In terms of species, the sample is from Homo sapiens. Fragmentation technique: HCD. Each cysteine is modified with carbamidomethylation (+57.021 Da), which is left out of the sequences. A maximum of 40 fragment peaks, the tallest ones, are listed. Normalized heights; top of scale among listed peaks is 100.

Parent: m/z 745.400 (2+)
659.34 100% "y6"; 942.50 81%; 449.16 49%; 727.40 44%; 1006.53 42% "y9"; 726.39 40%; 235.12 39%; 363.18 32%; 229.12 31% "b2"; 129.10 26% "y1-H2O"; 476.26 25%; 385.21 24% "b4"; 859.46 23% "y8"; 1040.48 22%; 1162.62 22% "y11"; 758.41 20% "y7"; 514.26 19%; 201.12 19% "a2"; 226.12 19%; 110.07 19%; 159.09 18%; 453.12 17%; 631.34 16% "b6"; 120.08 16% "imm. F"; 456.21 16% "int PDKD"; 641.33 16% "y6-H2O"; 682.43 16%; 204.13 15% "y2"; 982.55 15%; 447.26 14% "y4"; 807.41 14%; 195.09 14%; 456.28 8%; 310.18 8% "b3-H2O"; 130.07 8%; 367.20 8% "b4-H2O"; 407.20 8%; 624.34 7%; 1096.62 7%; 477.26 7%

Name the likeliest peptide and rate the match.
#1 EVVGVFTVPDKDGK | 0.99

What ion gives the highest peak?
That's y6 at m/z 659.34, in other words the last 6 residues (PDKDGK), charge 1+.